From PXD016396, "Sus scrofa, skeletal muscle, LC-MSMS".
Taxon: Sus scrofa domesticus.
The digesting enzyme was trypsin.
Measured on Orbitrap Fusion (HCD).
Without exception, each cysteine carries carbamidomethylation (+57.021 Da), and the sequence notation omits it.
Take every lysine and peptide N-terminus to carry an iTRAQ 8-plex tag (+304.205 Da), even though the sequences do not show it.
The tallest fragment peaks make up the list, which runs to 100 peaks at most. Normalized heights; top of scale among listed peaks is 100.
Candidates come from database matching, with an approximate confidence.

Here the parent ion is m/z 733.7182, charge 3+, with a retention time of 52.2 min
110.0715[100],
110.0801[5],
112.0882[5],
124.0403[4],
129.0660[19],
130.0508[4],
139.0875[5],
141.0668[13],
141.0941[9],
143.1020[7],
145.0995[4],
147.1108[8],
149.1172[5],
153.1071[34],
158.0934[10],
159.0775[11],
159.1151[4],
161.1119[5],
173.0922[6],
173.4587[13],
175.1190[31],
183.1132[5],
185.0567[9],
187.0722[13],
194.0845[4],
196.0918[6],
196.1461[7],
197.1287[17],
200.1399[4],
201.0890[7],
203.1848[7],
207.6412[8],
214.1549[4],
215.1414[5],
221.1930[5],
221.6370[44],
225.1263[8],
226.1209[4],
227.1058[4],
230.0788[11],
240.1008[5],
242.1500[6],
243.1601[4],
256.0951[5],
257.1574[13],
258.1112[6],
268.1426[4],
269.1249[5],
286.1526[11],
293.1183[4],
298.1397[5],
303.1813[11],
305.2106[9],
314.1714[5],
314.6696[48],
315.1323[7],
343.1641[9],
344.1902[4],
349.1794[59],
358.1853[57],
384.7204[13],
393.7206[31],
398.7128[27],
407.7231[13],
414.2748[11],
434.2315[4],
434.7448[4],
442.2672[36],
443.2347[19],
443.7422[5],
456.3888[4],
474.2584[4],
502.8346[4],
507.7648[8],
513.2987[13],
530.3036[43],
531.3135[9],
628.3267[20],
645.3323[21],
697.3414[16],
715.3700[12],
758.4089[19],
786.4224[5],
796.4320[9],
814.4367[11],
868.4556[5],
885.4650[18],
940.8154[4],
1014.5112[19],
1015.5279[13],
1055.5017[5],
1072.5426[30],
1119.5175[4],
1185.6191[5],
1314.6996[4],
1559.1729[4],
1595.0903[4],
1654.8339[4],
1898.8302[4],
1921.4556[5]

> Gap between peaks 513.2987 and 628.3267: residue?
The peaks are 115.0280 apart, matching aspartate (D) with residue mass 115.0269.

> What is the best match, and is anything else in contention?
HADSVAELGEQIDNLQR
Estimated confidence: 99%

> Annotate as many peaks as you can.
y1 (175.1190) | y2 (303.1813) | y4 (530.3036) | y5 (645.3323) | y6 (758.4089) | y7++ (443.7422) | y8 (1015.5279) | y9 (1072.5426) | y10 (1185.6191) | b1 (442.2672) | b1++ (221.6370) | b2 (513.2987) | b2++ (257.1574) | b3 (628.3267) | b3++ (314.6696) | b4 (715.3700) | b4++ (358.1853) | b5 (814.4367) | b5++ (407.7231) | b6 (885.4650) | b6++ (443.2347) | b7 (1014.5112) | b7++ (507.7648) | y1-NH3 (158.0934) | y2-NH3 (286.1526) | y7-H2O (868.4556) | y9-NH3 (1055.5017) | b4-H2O++ (349.1794) | b5-H2O (796.4320) | b5-H2O++ (398.7128) | b6-H2O++ (434.2315) | a1 (414.2748) | internal AD-CO (159.0775) | internal AD (187.0722) | internal QI-CO (214.1549) | internal DN (230.0788) | internal QI (242.1500) | internal AEL (314.1714) | imm H (110.0715) | imm R-NH3 (112.0882) | intact tag (305.2106)

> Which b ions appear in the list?
b1, b2, b3, b4, b5, b6 and b7.